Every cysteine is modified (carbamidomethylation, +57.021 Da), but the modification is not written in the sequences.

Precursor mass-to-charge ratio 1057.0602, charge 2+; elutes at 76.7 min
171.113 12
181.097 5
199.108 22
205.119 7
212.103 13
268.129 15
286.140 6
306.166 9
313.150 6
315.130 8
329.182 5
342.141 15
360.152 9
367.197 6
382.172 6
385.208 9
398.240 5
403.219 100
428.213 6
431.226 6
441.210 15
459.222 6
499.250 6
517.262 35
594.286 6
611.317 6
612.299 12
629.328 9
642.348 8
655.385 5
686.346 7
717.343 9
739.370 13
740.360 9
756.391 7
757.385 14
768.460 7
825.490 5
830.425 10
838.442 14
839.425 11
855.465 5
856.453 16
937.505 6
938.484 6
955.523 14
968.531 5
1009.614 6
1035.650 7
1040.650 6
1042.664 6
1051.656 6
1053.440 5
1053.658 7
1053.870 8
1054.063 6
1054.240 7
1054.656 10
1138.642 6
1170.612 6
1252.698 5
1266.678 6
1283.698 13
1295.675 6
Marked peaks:
205.119  y(2)
306.166  y(3)
403.219  y(4)
517.262  y(5)
717.343  y(7)
830.425  y(8)
360.152  b(4)
459.222  b(5)
629.328  b(7)
686.346  b(8)
757.385  b(9)
856.453  b(10)
955.523  b(11)
1170.612  b(13)
1283.698  b(14)
385.208  y(4)-H2O
499.250  y(5)-H2O
342.141  b(4)-H2O
441.210  b(5)-H2O
611.317  b(7)-H2O
612.299  b(7)-NH3
739.370  b(9)-H2O
740.360  b(9)-NH3
838.442  b(10)-H2O
839.425  b(10)-NH3
937.505  b(11)-H2O
1266.678  b(14)-NH3
431.226  a(5)
171.113  internal GL
181.097  internal PT-H2O
199.108  internal PT
212.103  internal NP
268.129  internal PTS-H2O
286.140  internal PTS
313.150  internal NPT
315.130  internal AEN
329.182  internal SQL
428.213  internal LAEN
Candidate: ASNSVGLGAVVSQLLAENPTSV
Est. probability: 99%
Mods: none
Backbone bonds with an ion: 14 of 21
Protein match: UDP-N-acetylmuramoyl-tripeptide--D-alanyl-D-alanine ligase (murF, P45450)
Protein positions: 433-454
Protein's organism: Synechocystis sp.
Neutral mass: 2112.106 Da
Order not fixed by the main ion series: A1-S4, G6-L7, S12-Q13, A16-E17, S21-V22

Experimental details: The sample analysed here came from Synechocystis sp. PCC 6803 substr. GT-I. Sample details: strain: PCC 6803 substrain GT-I; material: cells; medium: BG-11; setting: turbidostat photobioreactor, artificial day-night light regime, 7% CO2. Protein digestion was performed with trypsin. Data were collected with HCD fragmentation on Q Exactive HF.